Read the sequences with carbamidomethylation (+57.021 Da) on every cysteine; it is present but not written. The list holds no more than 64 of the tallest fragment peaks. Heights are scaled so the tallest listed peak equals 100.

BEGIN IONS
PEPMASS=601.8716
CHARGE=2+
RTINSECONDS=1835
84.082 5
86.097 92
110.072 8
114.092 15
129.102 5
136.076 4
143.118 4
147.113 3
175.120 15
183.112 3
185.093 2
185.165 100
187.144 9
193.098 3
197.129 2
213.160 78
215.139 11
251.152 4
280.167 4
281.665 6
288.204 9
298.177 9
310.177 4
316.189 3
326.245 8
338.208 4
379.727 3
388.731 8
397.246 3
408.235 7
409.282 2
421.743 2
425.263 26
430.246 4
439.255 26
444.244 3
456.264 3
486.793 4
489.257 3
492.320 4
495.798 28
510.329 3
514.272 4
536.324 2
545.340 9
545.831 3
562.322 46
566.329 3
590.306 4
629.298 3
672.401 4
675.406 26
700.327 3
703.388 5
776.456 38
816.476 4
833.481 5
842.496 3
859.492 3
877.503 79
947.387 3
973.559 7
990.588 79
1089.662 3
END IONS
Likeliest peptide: LVITTLHHLR [99%]
Elemental formula: C55H95N17O13
Calculated monoisotopic mass: 1201.7295 Da
Error: -0.7 ppm
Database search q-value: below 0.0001
Source protein: Kynurenine formamidase (FUG_LOCUS122243, A0A2H3HJ53)
Location: 273-282
Protein's organism: Gibberella zeae
What each peak is: 185.165 a2, 86.097 Imm-L/I, 877.503 y7, 990.588 y8, 213.160 b2, 562.322 y4, 776.456 y6, 495.798 y8^2+, 439.255 y7^2+, 425.263 y3, 675.406 y5, 175.120 y1, 215.139 internal-IT, 288.204 y2, 187.144 internal-IT-28, 298.177 internal-ITT-18, 388.731 y6^2+, 110.072 Imm-H, 326.245 b3, 408.235 y3-17, 973.559 y8-17, 430.246 y7-18^2+, 338.208 y5^2+, 486.793 y8-18^2+, 251.152 internal-LH, 1089.662 y9, 316.189 internal-ITT, 379.727 y6-18^2+, 859.492 y7-18, 510.329 b5-18, 489.257 internal-TLHH, 197.129 internal-IT-18, 409.282 b4-18, 536.324 y9-18^2+

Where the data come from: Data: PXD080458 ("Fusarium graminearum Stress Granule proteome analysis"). The biological material was derived from Fusarium graminearum. Sample details: extract: stress granule-enriched fraction. The peptides result from digestion with trypsin. Data were collected on Q Exactive.